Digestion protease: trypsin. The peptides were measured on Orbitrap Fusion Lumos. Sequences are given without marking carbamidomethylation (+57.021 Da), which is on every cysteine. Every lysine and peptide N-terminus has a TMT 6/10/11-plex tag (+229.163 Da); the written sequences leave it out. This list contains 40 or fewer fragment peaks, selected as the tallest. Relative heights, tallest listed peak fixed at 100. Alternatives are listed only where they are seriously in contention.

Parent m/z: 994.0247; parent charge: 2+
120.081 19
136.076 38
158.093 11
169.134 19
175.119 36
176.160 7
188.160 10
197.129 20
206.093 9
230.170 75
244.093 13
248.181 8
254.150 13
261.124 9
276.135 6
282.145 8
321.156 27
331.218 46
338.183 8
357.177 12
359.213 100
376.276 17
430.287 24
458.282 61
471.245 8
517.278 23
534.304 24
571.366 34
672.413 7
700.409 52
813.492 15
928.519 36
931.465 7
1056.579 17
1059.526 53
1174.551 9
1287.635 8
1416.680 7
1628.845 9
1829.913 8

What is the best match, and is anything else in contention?
#1 EVIEIDQFSYPVYR (99%)

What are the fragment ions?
{"immonium F": 120.081, "immonium Y": 136.076, "y1-17": 158.093, "int PV-28": 169.134, "y1": 175.119, "int PV": 197.129, "cleaved tag": 230.170, "int DQ": 244.093, "int YP": 261.124, "int QF": 276.135, "y2-17": 321.156, "a1": 331.218, "y2": 338.183, "int IDQ": 357.177, "b1": 359.213, "a2": 430.287, "b2": 458.282, "int IEID": 471.245, "y4-17": 517.278, "y4": 534.304, "b3": 571.366, "a4": 672.413, "b4": 700.409, "b5": 813.492, "b6": 928.519, "y7": 931.465, "b7": 1056.579, "y8": 1059.526, "y9": 1174.551, "y10": 1287.635, "y11": 1416.680, "y13": 1628.845}